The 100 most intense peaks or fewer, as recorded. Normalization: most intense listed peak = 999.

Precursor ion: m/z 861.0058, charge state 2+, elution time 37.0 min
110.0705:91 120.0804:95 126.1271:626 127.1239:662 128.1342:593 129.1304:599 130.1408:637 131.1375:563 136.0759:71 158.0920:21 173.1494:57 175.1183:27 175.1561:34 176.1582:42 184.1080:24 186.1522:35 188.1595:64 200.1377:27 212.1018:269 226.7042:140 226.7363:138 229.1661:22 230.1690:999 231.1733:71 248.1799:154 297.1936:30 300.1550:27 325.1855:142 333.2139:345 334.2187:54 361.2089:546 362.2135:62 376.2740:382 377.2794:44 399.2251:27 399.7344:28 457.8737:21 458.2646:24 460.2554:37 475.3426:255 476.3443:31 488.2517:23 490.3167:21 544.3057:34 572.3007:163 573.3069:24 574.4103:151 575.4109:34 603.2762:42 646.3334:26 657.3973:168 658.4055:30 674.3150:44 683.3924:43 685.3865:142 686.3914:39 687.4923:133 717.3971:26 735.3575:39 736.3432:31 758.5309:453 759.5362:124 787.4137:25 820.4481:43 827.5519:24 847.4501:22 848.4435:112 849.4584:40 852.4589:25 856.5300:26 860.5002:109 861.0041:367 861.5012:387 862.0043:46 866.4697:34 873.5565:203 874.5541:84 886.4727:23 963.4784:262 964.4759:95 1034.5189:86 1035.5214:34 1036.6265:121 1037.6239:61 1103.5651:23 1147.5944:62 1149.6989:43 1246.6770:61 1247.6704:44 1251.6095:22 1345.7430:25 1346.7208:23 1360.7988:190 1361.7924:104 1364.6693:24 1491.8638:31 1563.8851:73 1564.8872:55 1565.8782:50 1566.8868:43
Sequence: (+229.16)-MPNIYN(+0.98)ALVVK(+229.16)
P(correct): 99%
Chemical formula: C74[13C]8H135N15[15N]2O20S; Mass error: -1.7 ppm; Bonds covered: 10 of 10; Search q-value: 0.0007; Protein: ATP synthase subunit beta, chloroplastic (atpB, P19366); Protein positions: 40-50; Protein's organism: Arabidopsis thaliana; Residues the ladder does not order: none
Identified fragments:
  376.2740 y1
  475.3426 y2
  574.4103 y3
  687.4923 y4
  758.5309 y5
  873.5565 y6
  1036.6265 y7
  1149.6989 y8
  1360.7988 y10
  361.2089 b1
  458.2646 b2
  572.3007 b3
  685.3865 b4
  848.4435 b5
  963.4784 b6
  1034.5189 b7
  1147.5944 b8
  1246.6770 b9
  1345.7430 b10
  856.5300 y6-NH3
  333.2139 a1
  544.3057 a3
  657.3973 a4
  820.4481 a5
  861.0041 p^2
  184.1080 int(PN-CO)
  212.1018 int(PN)
  300.1550 int(N(+0.98)AL)
  325.1855 int(PNI)
  399.2251 int(N(+0.98)ALV)
  488.2517 int(PNIY)
  603.2762 int(PNIYN(+0.98))
  674.3150 int(PNIYN(+0.98)A)
  136.0759 imm Y
  230.1690 tag ion
  126.1271 reporter
  127.1239 reporter
  128.1342 reporter
  129.1304 reporter
  130.1408 reporter
  131.1375 reporter
  231.1733 tag ion M+1
  334.2187 a1 M+1
  362.2135 b1 M+1
  377.2794 y1 M+1
  476.3443 y2 M+1
  573.3069 b3 M+1
  575.4109 y3 M+1
  658.4055 a4 M+1
  686.3914 b4 M+1
  759.5362 y5 M+1
  849.4584 b5 M+1
  861.5012 p^2 M+1
  862.0043 p^2 M+2
  874.5541 y6 M+1
  964.4759 b6 M+1
  1035.5214 b7 M+1
  1037.6239 y7 M+1
  1247.6704 b9 M+1
  1361.7924 y10 M+1

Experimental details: Sampled organism(s): Arabidopsis thaliana. Sample conditions: material: whole seedlings. Protein digestion was performed with trypsin. Acquisition details: instrument Q Exactive, fragmentation HCD.